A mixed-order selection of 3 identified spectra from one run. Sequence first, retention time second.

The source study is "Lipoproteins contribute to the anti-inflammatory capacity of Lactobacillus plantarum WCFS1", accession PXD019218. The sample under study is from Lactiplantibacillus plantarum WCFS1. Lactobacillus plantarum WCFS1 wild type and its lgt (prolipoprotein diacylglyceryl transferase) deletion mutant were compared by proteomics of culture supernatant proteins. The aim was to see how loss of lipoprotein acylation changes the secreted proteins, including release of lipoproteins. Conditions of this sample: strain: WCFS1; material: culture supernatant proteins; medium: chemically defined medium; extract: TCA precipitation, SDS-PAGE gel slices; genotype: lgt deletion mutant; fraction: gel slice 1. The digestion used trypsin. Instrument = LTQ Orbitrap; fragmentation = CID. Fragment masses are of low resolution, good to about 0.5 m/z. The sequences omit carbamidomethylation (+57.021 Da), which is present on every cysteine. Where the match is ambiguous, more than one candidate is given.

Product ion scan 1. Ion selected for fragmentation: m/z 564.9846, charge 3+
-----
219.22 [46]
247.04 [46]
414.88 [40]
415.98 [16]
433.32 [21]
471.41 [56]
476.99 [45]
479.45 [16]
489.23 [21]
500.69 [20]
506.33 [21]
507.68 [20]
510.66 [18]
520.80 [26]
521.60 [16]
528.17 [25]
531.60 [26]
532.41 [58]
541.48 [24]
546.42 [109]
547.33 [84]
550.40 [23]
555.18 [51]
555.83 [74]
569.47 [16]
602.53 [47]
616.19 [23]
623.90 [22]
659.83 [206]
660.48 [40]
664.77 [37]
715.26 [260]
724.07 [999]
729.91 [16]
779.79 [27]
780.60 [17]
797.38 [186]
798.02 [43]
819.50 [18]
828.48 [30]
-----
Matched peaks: 724.07 y_13^2, 715.26 y_13-H2O^2 or y_13-NH3^2, 659.83 y_12^2, 797.38 y_14^2, 602.53 y_11^2, 219.22 a_2, 247.04 b_2, 414.88 y_8^2, 828.48 y_8, 520.80 y_10^2, 489.23 y_5, 433.32 b_7^2
Peptide matches:
1) VFQDYVLPNKALASK (confidence 0.99)
RT: 29.5 min

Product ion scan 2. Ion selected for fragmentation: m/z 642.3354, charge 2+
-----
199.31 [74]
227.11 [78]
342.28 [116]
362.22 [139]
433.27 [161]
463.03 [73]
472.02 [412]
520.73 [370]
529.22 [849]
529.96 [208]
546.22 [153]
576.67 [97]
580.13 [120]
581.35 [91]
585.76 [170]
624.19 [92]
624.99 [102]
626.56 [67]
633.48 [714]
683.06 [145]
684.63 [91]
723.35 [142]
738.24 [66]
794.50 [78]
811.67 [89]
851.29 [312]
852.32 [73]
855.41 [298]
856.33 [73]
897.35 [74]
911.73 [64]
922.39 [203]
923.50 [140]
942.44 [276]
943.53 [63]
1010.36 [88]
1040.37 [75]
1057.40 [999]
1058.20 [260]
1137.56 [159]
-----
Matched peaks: 1057.40 y_10, 529.22 y_10^2, 633.48 precursor-H2O^2, 472.02 y_9^2, 851.29 b_8, 855.41 y_8, 942.44 y_9, 1058.20 y_10 13C, 922.39 b_9, 585.76 y_11^2, 433.27 y_4, 1137.56 b_11, 546.22 y_5, 923.50 b_9 13C, 362.22 y_3, 342.28 b_3 or y_6^2, 227.11 b_2, 1040.37 y_10-NH3, 199.31 a_2, 856.33 y_8 13C, 852.32 b_8 13C, 738.24 b_7, 943.53 y_9 13C
Peptide matches:
1) LIDSGDHIASQK (confidence 0.99)
RT: 13.1 min

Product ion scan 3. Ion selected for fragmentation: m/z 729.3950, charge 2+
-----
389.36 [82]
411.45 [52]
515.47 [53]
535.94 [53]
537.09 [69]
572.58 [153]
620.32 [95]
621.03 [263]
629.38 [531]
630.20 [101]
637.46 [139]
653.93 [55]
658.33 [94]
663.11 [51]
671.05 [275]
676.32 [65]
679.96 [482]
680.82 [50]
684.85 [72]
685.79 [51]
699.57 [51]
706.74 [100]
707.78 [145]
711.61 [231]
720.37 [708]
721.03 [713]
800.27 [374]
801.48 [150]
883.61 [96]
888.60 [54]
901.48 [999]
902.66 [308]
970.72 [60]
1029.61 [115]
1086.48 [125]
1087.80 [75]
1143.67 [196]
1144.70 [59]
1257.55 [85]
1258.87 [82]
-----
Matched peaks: 901.48 y_7, 720.37 precursor-H2O^2, 629.38 y_11^2, 679.96 y_12^2, 800.27 y_6, 902.66 y_7 13C, 671.05 y_12-H2O^2, 1143.67 y_10, 572.58 y_10^2, 637.46 y_5, 1086.48 y_9, 1029.61 y_8, 883.61 y_7-H2O, 620.32 y_5-NH3 or y_11-H2O^2, 658.33 b_7, 1257.55 y_11, 389.36 y_3, 1144.70 y_10 13C, 515.47 y_8^2
Peptide matches:
1) VTNGGKTYTFTLR (confidence 0.99)
RT: 24.6 min